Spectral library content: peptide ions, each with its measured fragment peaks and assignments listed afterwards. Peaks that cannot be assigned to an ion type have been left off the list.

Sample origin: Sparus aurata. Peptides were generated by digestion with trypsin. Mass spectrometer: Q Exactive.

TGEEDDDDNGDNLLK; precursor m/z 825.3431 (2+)
MZ=129.1018 rel_int=0.377 ion=y1-H2O
MZ=130.0857 rel_int=0.342 ion=y1-NH3
MZ=131.0811 rel_int=0.346 ion=a2
MZ=147.1121 rel_int=0.581 ion=y1
MZ=159.0756 rel_int=1.000 ion=b2
MZ=260.1224 rel_int=0.103 ion=a3
MZ=260.1955 rel_int=0.423 ion=y2
MZ=270.1067 rel_int=0.173 ion=b3-H2O
MZ=288.1175 rel_int=0.811 ion=b3
MZ=316.1124 rel_int=0.138 ion=internal GEE
MZ=399.1477 rel_int=0.110 ion=b4-H2O
MZ=417.1590 rel_int=0.218 ion=b4
MZ=487.3204 rel_int=0.334 ion=y4
MZ=602.3487 rel_int=0.129 ion=y5
MZ=659.3655 rel_int=0.341 ion=y6
MZ=888.4372 rel_int=0.256 ion=y8
MZ=1003.4647 rel_int=0.412 ion=y9
MZ=1118.4927 rel_int=0.426 ion=y10
MZ=1233.5145 rel_int=0.629 ion=y11
MZ=1344.5436 rel_int=0.126 ion=y12-H2O
MZ=1362.5602 rel_int=0.399 ion=y12
Probability correct: 0.99

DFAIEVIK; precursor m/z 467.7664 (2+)
MZ=72.0812 rel_int=0.091 ion=imm V
MZ=84.0446 rel_int=0.021 ion=imm E-H2O
MZ=84.0810 rel_int=0.054 ion=imm K-NH3
MZ=86.0966 rel_int=0.256 ion=imm L/I
MZ=88.0395 rel_int=0.043 ion=a1
MZ=102.0550 rel_int=0.017 ion=imm E
MZ=120.0805 rel_int=0.328 ion=imm F
MZ=129.1018 rel_int=0.079 ion=y1-H2O
MZ=130.0858 rel_int=0.050 ion=y1-NH3
MZ=147.1122 rel_int=0.121 ion=y1
MZ=157.1328 rel_int=0.054 ion=internal AI-CO
MZ=185.1277 rel_int=0.097 ion=internal AI
MZ=191.1170 rel_int=0.034 ion=internal FA-CO
MZ=201.1226 rel_int=0.024 ion=internal EV-CO
MZ=215.1382 rel_int=0.017 ion=internal IE-CO
MZ=219.1119 rel_int=0.032 ion=internal FA
MZ=229.1171 rel_int=0.033 ion=internal EV
MZ=235.1066 rel_int=1.000 ion=a2
MZ=242.1851 rel_int=0.015 ion=y2-H2O
MZ=243.1328 rel_int=0.053 ion=internal IE
MZ=245.0908 rel_int=0.027 ion=b2-H2O
MZ=260.1957 rel_int=0.122 ion=y2
MZ=263.1014 rel_int=0.177 ion=b2
MZ=314.1695 rel_int=0.168 ion=internal AIE
MZ=334.1381 rel_int=0.040 ion=b3
MZ=342.2007 rel_int=0.059 ion=internal IEV
MZ=359.2635 rel_int=0.065 ion=y3
MZ=413.2375 rel_int=0.123 ion=internal AIEV
MZ=470.2960 rel_int=0.020 ion=y4-H2O
MZ=488.3058 rel_int=0.073 ion=y4
MZ=601.3892 rel_int=0.107 ion=y5
MZ=672.4257 rel_int=0.239 ion=y6
Probability correct: 0.99

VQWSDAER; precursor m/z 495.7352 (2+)
MZ=72.0811 rel_int=1.000 ion=imm V
MZ=84.0445 rel_int=0.030 ion=imm E-H2O
MZ=88.0395 rel_int=0.019 ion=imm D
MZ=101.0709 rel_int=0.029 ion=imm Q
MZ=102.0549 rel_int=0.013 ion=imm E
MZ=112.0867 rel_int=0.013 ion=imm R-NH3
MZ=158.0916 rel_int=0.018 ion=y1-NH3
MZ=159.0908 rel_int=0.078 ion=imm W
MZ=175.1181 rel_int=0.149 ion=y1
MZ=200.1382 rel_int=0.045 ion=a2
MZ=201.0859 rel_int=0.012 ion=internal AE
MZ=211.1066 rel_int=0.193 ion=b2-NH3
MZ=228.1330 rel_int=0.331 ion=b2
MZ=287.1335 rel_int=0.016 ion=y2-NH3
MZ=304.1602 rel_int=0.015 ion=y2
MZ=358.1703 rel_int=0.014 ion=y3-NH3
MZ=373.6564 rel_int=0.026 ion=y6-NH3 2+
MZ=375.1966 rel_int=0.181 ion=y3
MZ=437.1937 rel_int=0.176 ion=y7-H2O 2+
MZ=490.2226 rel_int=0.055 ion=y4
MZ=559.2435 rel_int=0.012 ion=y5-H2O
MZ=577.2544 rel_int=0.225 ion=y5
MZ=745.3224 rel_int=0.017 ion=y6-H2O
MZ=746.3104 rel_int=0.022 ion=y6-NH3
MZ=763.3323 rel_int=0.591 ion=y6
MZ=874.3636 rel_int=0.061 ion=y7-NH3
MZ=891.3893 rel_int=0.015 ion=y7
Probability correct: 0.99

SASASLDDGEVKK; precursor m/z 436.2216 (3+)
MZ=102.0546 rel_int=0.083 ion=imm E
MZ=129.1014 rel_int=0.311 ion=y1-H2O
MZ=130.0855 rel_int=0.160 ion=y1-NH3
MZ=131.0805 rel_int=1.000 ion=a2
MZ=147.1116 rel_int=0.204 ion=y1
MZ=159.0751 rel_int=0.607 ion=b2
MZ=173.1272 rel_int=0.324 ion=internal SL-CO
MZ=201.1213 rel_int=0.138 ion=internal SL
MZ=228.0960 rel_int=0.116 ion=b3-H2O
MZ=246.1064 rel_int=0.096 ion=b3
MZ=275.2055 rel_int=0.075 ion=y2
MZ=395.6980 rel_int=0.039 ion=y7 2+
MZ=417.1216 rel_int=0.040 ion=internal DDGE
MZ=452.2394 rel_int=0.071 ion=y8 2+
MZ=495.7537 rel_int=0.094 ion=y9 2+
MZ=560.3356 rel_int=0.072 ion=y5
MZ=675.3591 rel_int=0.046 ion=y6
MZ=790.3868 rel_int=0.247 ion=y7
MZ=990.4976 rel_int=0.112 ion=y9
Probability correct: 0.99

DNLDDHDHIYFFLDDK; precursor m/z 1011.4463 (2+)
MZ=147.1119 rel_int=0.797 ion=y1
MZ=230.0763 rel_int=0.739 ion=b2
MZ=262.1382 rel_int=1.000 ion=y2
MZ=377.1645 rel_int=0.794 ion=y3
MZ=490.2492 rel_int=0.682 ion=y4
MZ=619.7549 rel_int=0.350 ion=b10 2+
MZ=637.3158 rel_int=0.507 ion=y5
MZ=693.2902 rel_int=0.444 ion=b11 2+
MZ=784.3865 rel_int=0.246 ion=y6
MZ=825.2969 rel_int=0.547 ion=b7
MZ=947.4493 rel_int=0.407 ion=y7
MZ=962.3575 rel_int=0.522 ion=b8
MZ=1002.9312 rel_int=0.548 ion=p-NH3 2+
MZ=1060.5299 rel_int=0.271 ion=y8
MZ=1075.4375 rel_int=0.560 ion=b9
MZ=1238.5056 rel_int=0.433 ion=b10
MZ=1385.5626 rel_int=0.290 ion=b11
MZ=1532.6373 rel_int=0.240 ion=b12
Probability correct: 0.99